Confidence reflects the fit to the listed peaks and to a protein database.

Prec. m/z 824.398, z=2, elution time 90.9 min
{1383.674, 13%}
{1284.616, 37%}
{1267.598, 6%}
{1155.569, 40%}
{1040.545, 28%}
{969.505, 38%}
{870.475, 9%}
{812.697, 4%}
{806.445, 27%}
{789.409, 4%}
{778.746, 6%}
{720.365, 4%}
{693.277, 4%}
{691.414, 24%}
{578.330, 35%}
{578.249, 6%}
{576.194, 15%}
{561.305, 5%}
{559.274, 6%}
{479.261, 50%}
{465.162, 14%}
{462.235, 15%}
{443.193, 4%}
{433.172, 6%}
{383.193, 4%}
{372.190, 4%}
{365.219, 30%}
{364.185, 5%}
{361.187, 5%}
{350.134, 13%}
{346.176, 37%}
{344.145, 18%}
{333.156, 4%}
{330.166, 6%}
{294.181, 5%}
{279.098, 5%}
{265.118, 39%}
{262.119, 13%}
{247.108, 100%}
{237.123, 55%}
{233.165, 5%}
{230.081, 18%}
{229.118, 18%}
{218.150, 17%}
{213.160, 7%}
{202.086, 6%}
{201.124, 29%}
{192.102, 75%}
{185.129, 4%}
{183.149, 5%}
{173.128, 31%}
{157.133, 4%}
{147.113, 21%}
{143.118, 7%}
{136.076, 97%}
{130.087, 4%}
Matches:
#1 YTVEDAYDIVNFAK (prob. 99%)
Molecular formula: C76H110N16O25
Calculated monoisotopic mass: 1646.7828 Da
Share of listed intensity explained: 78%
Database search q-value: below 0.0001
Protein match: Beta-hexosaminidase (KK1_027430, A0A151S7M7)
Protein's organism: Cajanus cajan
Order taken from the database: Y1-T2
Marked peaks: [(130.09, "y1-NH3"), (136.08, "imm. Y"), (147.11, "y1"), (201.12, "y2-NH3"), (213.16, "int IV"), (218.15, "y2"), (229.12, "int VE"), (237.12, "a2"), (247.11, "b2-H2O"), (262.12, "int NF"), (265.12, "b2"), (279.10, "int YD"), (330.17, "int TVE"), (333.16, "int NFA"), (344.15, "int VED"), (346.18, "b3-H2O"), (350.13, "int DAY"), (361.19, "int VNF"), (364.19, "b3"), (365.22, "y3"), (462.24, "y4-NH3"), (465.16, "int DAYD"), (479.26, "y4"), (561.31, "y5-NH3"), (578.33, "y5"), (691.41, "y6"), (789.41, "y7-NH3"), (806.45, "y7"), (969.51, "y8"), (1040.55, "y9"), (1155.57, "y10"), (1284.62, "y11"), (1383.67, "y12")]

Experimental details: The sample under study is from Cajanus cajan. Sample details: material: leaf. Proteins were proteolysed with trypsin. The spectra were recorded on Q Exactive HF.